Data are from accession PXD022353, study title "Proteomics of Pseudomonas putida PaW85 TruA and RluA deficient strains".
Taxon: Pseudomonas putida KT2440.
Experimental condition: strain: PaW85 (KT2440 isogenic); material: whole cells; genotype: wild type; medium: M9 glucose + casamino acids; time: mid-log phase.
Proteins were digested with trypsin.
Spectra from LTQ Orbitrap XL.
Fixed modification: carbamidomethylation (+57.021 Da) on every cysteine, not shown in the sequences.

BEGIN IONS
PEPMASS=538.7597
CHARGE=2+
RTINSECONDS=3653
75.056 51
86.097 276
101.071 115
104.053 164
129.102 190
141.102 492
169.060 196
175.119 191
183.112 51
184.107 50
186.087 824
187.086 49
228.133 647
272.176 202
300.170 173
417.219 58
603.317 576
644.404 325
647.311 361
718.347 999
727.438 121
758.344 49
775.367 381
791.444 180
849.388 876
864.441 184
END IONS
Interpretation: AGVMDSVNQR (0.99)
Modified residues: none
Molecular formula: C42H73N15O16S
Fragment annotation:
718.347	y6
849.388	y7
228.133	b3
603.317	y5
175.119	y1
104.053	immonium M
101.071	a2
417.219	y3